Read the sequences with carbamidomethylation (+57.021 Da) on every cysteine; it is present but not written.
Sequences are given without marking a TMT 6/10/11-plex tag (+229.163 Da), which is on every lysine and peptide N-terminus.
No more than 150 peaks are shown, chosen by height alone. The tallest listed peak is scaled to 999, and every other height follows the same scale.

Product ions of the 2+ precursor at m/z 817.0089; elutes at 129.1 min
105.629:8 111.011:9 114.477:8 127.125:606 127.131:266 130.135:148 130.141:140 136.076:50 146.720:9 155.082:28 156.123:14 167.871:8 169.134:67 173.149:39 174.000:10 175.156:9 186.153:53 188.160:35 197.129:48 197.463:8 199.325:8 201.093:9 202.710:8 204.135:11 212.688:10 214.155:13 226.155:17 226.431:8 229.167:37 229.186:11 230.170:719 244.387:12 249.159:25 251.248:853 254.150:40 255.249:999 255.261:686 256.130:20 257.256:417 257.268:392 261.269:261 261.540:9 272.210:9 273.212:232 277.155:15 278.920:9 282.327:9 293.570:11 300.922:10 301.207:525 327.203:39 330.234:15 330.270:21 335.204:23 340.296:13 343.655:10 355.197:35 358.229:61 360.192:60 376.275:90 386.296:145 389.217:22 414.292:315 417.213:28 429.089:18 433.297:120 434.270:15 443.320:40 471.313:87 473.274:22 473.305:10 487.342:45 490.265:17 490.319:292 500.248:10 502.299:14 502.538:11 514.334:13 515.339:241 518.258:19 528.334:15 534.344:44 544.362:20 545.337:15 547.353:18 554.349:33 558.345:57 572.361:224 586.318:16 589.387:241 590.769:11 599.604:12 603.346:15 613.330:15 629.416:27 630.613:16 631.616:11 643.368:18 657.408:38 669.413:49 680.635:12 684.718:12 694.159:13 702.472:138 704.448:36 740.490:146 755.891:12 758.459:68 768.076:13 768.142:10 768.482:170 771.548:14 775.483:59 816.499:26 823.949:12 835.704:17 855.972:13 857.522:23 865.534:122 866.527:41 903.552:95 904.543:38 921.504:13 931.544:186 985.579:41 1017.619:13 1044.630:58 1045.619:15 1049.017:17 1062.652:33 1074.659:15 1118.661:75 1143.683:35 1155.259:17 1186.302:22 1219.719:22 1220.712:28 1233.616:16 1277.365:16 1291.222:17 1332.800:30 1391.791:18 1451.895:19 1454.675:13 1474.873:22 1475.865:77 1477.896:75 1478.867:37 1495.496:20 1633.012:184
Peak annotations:
ion	m/z
y1	376.275
y2	433.297
y3	490.319
y4	589.387
y5	702.472
y6	865.534
y10	1219.719
y11	1332.800
b1	301.207
b2	414.292
b3	515.339
b4	572.361
b5	669.413
b6	768.482
b7	931.544
b8	1044.630
b4-18	554.349
a1	273.212
a2	386.296
a3	487.342
a4	544.362
a6	740.490
a7	903.552
parent	1633.012
internal GPV	254.150
internal TGP	256.130
internal LVGG	327.203
internal TGPV	355.197
internal PVY	360.192
internal GPVY	417.213
internal PVYL	473.274
imm. Y	136.076
cleaved tag	230.170
reporter	127.125
reporter	127.131
reporter	130.135
reporter	130.141
y10 iso1	1220.712
Peptide candidates: {"ALTGPVYLVGGK": "99%"}
PTMs: only the fixed ones; Formula: C71[13C]8H131N15[15N]2O19; Theoretical neutral mass: 1632.0016 Da; Precursor error: +1.0 ppm; Bonds covered: 11 of 11; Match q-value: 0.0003; Organism: Cyprinodon variegatus; Order taken from the database: none
Probably co-isolated: AGISVTVAGLTGK, charge 2, m/z 816.51; its peaks: b2 358.229, b3 471.313, y3 534.344, b4 558.345, b5 657.408, y5 704.448, b6 758.459, y6 775.483

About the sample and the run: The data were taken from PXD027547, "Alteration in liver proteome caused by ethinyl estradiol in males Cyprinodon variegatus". The sample originates from Cyprinodon variegatus. Sample conditions: run type: fraction series; material: liver; sex: male; TMT mix: 5 ethinyl estradiol 100 ng/L pools and 5 solvent control (DMSO) pools; time: 7 days exposure. Proteolysis was carried out with trypsin. Instrument used: LTQ Orbitrap Elite.